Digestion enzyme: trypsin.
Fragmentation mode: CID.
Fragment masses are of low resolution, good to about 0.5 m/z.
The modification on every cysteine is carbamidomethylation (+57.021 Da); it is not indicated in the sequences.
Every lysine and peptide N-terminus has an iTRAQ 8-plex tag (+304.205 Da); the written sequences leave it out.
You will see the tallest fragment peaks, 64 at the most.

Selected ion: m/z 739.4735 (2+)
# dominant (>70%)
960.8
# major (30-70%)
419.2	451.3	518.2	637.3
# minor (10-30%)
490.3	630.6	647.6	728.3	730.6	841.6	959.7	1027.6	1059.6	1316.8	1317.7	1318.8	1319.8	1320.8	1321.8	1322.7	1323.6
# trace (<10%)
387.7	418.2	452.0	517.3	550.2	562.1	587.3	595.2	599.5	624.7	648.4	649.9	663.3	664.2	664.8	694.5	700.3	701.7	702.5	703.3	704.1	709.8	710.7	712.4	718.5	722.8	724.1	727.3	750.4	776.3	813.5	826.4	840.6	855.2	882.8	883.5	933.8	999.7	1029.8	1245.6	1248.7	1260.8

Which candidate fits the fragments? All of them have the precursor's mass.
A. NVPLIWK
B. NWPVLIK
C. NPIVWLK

Result: A, NVPLIWK. Matches among the b and y ions: 10 for A, 6 for B and 6 for C.

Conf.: 0.98
Peaks accounted for:
- 419.2: b1
- 451.3: y1
- 490.3: a2
- 518.2: b2
- 587.3: a3
- 637.3: y2
- 728.3: b4
- 730.6: parent-H2O^2
- 750.4: y3
- 813.5: a5
- 841.6: b5
- 960.8: y5
- 1027.6: b6
- 1059.6: y6